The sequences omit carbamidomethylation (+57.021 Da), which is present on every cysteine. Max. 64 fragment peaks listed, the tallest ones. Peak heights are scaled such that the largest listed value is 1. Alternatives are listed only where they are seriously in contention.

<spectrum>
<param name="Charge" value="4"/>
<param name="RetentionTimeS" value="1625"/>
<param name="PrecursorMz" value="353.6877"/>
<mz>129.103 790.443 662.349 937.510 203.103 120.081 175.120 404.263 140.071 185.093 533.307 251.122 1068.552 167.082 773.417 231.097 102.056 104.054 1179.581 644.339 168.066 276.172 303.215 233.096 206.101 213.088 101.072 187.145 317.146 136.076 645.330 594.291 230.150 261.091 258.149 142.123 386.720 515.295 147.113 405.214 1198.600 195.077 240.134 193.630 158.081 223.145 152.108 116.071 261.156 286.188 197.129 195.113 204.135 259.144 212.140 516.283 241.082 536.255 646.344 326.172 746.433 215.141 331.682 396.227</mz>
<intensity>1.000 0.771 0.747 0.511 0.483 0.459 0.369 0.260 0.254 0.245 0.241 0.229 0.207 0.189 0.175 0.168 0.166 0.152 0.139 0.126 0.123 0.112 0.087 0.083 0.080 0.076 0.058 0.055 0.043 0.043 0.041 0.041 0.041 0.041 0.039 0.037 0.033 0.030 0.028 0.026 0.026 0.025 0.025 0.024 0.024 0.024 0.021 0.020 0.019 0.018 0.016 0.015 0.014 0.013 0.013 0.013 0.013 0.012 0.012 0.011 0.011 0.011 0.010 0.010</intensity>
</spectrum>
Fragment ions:
mz,ion
175.120,y1
303.215,y2
404.263,y3
533.307,y4
662.349,y5
331.682,y5²⁺
790.443,y6
937.510,y7
1068.552,y8
215.141,b2
286.188,y2-NH3
193.630,y3-H2O²⁺
515.295,y4-H2O
516.283,y4-NH3
258.149,y4-H2O²⁺
644.339,y5-H2O
773.417,y6-NH3
386.720,y6-H2O²⁺
1179.581,y9-H2O
197.129,b2-H2O
326.172,b3-H2O
187.145,a2
203.103,TE-CO internal
212.140,TK-H2O internal
213.088,TE-H2O internal
230.150,TK internal
231.097,TE internal
233.096,EM-CO internal
261.091,EM internal
276.172,FK internal
405.214,FKE internal
536.255,EMFK internal
102.056,imm. E
104.054,imm. M
120.081,imm. F
Best hit: LTEMFKEETKR, high
Molecular formula: C61H102N16O20S
Share of listed intensity explained: 68%
Backbone bonds with an ion: 9 of 10
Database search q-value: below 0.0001
Measured neutral mass: 1410.722 Da

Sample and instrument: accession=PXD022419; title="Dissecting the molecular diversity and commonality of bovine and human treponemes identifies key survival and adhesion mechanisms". Conditions of this sample: material: cell pellet. Digestion protease: trypsin. Data were collected on Q Exactive.